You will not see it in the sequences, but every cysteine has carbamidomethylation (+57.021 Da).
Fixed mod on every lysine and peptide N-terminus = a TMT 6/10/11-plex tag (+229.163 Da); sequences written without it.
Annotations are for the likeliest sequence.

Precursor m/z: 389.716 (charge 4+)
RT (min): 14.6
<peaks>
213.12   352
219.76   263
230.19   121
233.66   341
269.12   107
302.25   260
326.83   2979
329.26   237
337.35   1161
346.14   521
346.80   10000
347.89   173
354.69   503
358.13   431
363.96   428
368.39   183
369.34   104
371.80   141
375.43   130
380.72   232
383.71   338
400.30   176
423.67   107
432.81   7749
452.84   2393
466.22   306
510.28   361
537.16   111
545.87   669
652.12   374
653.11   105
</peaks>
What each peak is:
346.80	y3^2 +CRK
452.84	y5^2 +PD
510.28	y6^2 +D
545.87	y7^2 +A
329.26	b1 +V
466.22	b2 +H
233.66	b2^2
652.12	b4 +AD
326.83	b4^2
432.81	b6^2 +PD
653.11	b4 13C
Match: VHADPDCRK
Assignment confidence: 99%
Other candidates: none in contention
Modifications: only the fixed ones
Elemental formula: C60[13C]8H112N18[15N]2O19S
Calculated mass: 1554.8342 Da
Explained intensity: 81%
Bonds covered: 5 of 8
Source protein: PH and SEC7 domain-containing protein 1 (Psd, Q5DTT2)
Protein positions: 767-775
Taxon: Mus musculus
Residues the ladder does not order: P5-D6, C7-K9

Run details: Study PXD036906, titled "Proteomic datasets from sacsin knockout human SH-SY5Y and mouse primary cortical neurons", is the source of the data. Origin (species): Mus musculus. The proteins were cleaved with trypsin. Dissociation method: CID. The fragment scans are low resolution (about ±0.5 m/z).